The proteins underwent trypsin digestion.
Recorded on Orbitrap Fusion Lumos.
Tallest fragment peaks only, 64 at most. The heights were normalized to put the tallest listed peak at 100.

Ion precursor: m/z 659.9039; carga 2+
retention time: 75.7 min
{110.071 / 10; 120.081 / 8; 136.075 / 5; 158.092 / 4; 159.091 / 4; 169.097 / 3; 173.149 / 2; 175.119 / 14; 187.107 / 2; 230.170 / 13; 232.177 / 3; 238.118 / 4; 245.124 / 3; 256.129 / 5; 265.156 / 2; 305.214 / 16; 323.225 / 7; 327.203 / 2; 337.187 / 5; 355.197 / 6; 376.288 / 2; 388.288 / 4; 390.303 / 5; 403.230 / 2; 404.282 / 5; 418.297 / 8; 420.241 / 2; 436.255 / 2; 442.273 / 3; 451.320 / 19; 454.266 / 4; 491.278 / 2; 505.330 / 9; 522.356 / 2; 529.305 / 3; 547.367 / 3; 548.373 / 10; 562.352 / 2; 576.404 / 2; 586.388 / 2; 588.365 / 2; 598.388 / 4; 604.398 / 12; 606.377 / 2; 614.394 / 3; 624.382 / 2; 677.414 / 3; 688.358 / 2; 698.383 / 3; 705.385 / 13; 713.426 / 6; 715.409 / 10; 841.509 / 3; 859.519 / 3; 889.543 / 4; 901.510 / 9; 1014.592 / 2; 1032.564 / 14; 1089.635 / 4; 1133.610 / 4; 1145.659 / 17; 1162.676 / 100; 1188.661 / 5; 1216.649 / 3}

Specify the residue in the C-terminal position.
It is arginine (R).

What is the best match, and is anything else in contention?
(tmtpro)-LSVPASVVSR
P(correct): 99%

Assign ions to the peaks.
y1 175.12; y7 715.41; y9 901.51; b1 418.30; b2 505.33; b3 604.40; b6 859.52; y1-17 158.09; y2-17 245.12; y4-18 442.27; y5-18 529.31; y5-18(2+) 265.16; y7-17 698.38; b3-18 586.39; b6-18 841.51; a1 390.30; a3 576.40; internal PAS-18 238.12; internal PAS 256.13; internal SVPA 355.20; internal PASVV 454.27; cleaved tag 305.21

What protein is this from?
Ankyrin repeat and KH domain containing 1 (Ankhd1, E9PUR0), residues 1699 to 1708.

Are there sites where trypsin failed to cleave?
No missed cleavages.

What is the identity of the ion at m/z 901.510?
m/z 901.510 = y9; the last 9 residues (SVPASVVSR), charge 1+.